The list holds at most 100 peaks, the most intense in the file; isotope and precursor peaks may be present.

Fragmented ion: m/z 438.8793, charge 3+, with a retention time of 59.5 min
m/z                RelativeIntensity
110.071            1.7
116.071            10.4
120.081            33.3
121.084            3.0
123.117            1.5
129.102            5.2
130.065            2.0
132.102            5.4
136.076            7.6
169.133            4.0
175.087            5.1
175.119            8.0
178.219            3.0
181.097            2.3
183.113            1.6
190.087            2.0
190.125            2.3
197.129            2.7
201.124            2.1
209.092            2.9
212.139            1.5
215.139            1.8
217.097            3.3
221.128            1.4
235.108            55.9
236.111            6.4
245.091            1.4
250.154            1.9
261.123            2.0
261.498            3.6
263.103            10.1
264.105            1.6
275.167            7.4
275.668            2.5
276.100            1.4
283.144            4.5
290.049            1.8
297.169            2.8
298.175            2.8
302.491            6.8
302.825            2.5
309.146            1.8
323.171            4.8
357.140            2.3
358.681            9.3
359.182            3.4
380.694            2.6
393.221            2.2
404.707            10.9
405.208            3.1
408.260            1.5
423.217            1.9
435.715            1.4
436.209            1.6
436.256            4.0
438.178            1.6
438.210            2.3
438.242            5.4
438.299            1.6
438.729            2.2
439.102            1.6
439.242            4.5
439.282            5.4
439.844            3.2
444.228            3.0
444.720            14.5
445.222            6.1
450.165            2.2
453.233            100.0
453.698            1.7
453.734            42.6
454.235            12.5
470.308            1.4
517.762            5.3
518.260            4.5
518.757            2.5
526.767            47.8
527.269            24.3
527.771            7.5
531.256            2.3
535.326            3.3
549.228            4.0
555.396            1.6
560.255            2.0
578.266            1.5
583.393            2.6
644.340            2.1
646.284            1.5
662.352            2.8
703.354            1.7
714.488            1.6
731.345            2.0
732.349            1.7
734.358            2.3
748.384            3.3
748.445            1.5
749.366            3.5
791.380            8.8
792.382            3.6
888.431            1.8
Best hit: DFFPGSDRFAR
Match confidence: 99%
PTMs: none; Error: +0.6 ppm; Bond coverage: 6 of 10; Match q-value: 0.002; From protein: PRA1 family protein 3 (ARL6IP5, O75915); Protein positions: 13-23; Species: Homo sapiens; Precursor neutral mass: 1313.616 Da; Order taken from the database: D1-F2, G5-D7, F9-A10
Fragment annotation: [(120.081, "imm F"), (121.084, "imm F isotope"), (175.119, "y1"), (235.108, "a2"), (236.111, "a2 isotope"), (245.091, "b2-H2O"), (263.103, "b2"), (264.105, "b2 isotope"), (275.167, "y4^2"), (275.668, "y4^2 isotope"), (302.491, "y8^3"), (302.825, "y8^3 isotope"), (357.140, "internal PGSD"), (393.221, "y3"), (404.707, "y7^2"), (405.208, "y7^2 isotope"), (444.228, "y8-H2O^2"), (444.720, "y8-NH3^2"), (445.222, "y8-NH3^2 isotope"), (453.233, "y8^2"), (453.734, "y8^2 isotope"), (454.235, "y8^2 2nd isotope"), (517.762, "y9-H2O^2"), (518.260, "y9-H2O^2 isotope"), (526.767, "y9^2"), (527.269, "y9^2 isotope"), (527.771, "y9^2 2nd isotope"), (734.358, "y6-NH3"), (791.380, "y7-NH3"), (792.382, "y7-NH3 isotope"), (888.431, "y8-NH3")]

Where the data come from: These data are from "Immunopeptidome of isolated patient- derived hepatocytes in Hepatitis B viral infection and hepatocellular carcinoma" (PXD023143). Species sampled: Homo sapiens. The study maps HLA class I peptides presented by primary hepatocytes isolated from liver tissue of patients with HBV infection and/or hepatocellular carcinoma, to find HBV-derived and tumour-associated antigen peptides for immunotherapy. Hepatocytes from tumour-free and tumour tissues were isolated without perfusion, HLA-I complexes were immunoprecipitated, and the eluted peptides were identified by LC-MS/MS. Sample details: extract: HLA-I bound peptides (immunoprecipitation). Digestion enzyme: none used. Precursors were fragmented using HCD; instrument: Orbitrap Fusion Lumos.